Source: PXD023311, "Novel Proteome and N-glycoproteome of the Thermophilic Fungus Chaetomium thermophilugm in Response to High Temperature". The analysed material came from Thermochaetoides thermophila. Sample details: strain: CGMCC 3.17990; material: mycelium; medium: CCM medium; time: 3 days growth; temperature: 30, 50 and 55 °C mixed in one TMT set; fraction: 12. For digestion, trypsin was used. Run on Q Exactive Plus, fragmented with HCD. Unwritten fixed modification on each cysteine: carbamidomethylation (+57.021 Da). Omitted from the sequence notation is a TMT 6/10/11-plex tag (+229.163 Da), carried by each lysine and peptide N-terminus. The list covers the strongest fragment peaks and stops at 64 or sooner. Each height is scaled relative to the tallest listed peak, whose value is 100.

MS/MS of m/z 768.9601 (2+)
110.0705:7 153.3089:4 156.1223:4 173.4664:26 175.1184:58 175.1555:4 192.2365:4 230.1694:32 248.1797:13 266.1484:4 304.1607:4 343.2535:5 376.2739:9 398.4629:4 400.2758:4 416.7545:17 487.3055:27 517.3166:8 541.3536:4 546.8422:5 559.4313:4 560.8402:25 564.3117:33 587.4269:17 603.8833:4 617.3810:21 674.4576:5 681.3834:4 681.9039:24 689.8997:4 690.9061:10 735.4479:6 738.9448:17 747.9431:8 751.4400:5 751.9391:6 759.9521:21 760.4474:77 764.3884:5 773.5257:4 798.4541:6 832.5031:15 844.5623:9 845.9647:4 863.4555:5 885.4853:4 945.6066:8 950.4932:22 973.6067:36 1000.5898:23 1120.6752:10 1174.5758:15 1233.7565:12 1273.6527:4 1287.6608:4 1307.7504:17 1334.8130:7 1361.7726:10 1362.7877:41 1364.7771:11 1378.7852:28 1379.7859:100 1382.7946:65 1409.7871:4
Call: KSVAEFLER (99%)
Elemental formula: C64[13C]8H119N15[15N]2O19
Theoretical neutral mass: 1535.9077 Da
Precursor mass error: -1.3 ppm
Backbone bonds with an ion: 8 of 8
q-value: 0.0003
Protein's organism: Chaetomium thermophilum
Order not shown by the fragments: none
Matched peaks:
- y1, 175.1184
- whole tag, 230.1694
- y2, 304.1607
- b5++, 487.3055
- a1, 559.4313
- b6++, 560.8402
- y4, 564.3117
- b1, 587.4269
- b7++, 617.3810
- b2, 674.4576
- b8++, 681.9039
- precursor-H2O++, 759.9521
- precursor-NH3++, 760.4474
- y6, 764.3884
- b3, 773.5257
- b4, 844.5623
- y7, 863.4555
- a5, 945.6066
- y8, 950.4932
- b5, 973.6067
- b6, 1120.6752
- b7, 1233.7565
- b8, 1362.7877